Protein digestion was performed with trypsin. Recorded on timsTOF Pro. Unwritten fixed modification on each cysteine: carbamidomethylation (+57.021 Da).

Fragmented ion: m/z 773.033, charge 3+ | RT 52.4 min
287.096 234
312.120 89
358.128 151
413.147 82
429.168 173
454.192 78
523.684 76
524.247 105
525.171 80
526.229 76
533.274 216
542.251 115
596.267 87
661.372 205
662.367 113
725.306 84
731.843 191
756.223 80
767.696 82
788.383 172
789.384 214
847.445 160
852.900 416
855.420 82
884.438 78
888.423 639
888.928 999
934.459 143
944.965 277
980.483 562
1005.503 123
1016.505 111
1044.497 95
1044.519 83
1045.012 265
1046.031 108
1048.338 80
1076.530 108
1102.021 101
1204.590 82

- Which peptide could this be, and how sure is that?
  - NDGAALAELEEQAASADKPNFR (99%)

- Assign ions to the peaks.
  b(3) at 287.096, b(4) at 358.128, b(5) at 429.168, b(6)-18 at 524.247, y(4) at 533.274, b(6) at 542.251, b(7)-17 at 596.267, y(5) at 661.372, b(8)-17 at 725.306, y(13)(2+) at 731.843, y(14)(2+) at 788.383, y(15)(2+) at 852.900, b(9) at 855.420, y(16)(2+) at 888.423, y(16)(2+)+i at 888.928, y(8) at 934.459, y(17)(2+) at 944.965, y(18)(2+) at 980.483, y(9) at 1005.503, y(20)(2+) at 1044.519, y(10) at 1076.530, y(21)(2+) at 1102.021, y(11) at 1204.590

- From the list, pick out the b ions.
  b3, b4, b5, b6 and b9.

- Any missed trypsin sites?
  There are none.

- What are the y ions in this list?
  y4, y5, y8, y9, y10, y11, y13, y14, y15, y16, y17, y18, y20 and y21.